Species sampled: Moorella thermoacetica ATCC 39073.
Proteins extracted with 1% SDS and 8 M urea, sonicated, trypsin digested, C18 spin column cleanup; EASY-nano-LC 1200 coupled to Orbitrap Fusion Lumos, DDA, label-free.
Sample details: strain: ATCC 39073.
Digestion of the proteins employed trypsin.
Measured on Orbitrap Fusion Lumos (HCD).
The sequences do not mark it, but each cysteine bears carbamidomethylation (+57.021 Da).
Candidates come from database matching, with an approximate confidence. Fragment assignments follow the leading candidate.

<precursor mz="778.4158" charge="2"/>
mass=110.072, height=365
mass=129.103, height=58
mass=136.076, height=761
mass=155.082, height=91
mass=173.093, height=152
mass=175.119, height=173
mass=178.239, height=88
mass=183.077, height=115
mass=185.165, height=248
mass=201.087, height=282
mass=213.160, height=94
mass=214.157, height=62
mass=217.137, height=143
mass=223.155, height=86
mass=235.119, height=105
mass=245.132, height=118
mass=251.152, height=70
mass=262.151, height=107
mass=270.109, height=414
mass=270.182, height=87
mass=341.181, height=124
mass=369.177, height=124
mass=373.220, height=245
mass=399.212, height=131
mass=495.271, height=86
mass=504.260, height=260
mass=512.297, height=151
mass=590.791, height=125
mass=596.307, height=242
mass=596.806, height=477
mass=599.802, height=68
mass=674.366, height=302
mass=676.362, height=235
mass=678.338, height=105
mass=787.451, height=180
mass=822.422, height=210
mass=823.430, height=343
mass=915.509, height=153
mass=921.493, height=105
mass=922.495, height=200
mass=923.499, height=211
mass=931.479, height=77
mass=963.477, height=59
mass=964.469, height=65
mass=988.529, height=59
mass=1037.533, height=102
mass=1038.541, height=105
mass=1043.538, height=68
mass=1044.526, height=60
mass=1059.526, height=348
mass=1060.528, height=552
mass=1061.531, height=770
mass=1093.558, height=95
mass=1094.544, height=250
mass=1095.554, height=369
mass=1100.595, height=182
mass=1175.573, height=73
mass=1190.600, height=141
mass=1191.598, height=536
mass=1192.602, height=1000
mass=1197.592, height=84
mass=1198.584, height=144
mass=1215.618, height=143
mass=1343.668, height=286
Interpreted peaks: {"175.119": "y1 +R", "373.220": "y3 +PT", "504.260": "y4 +M", "674.366": "y6 +GI", "787.451": "y7 +L", "915.509": "y8 +Q", "1100.595": "y10 +GQ", "1215.618": "y11 +D", "1343.668": "y13 +GA", "213.160": "b2 +LV", "270.182": "b3 +G", "1198.584": "y11-NH3", "599.802": "y11-NH3^2", "185.165": "a2"}
Matches:
* LVGADGQQLGIMPTR, confident
Theoretical neutral mass: 1554.8188 Da
Error: -1.1 ppm
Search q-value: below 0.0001
From protein: Translation initiation factor IF-3 (infC, Q2RHN0)
Residues: 3-17
Precursor neutral mass: 1554.817 Da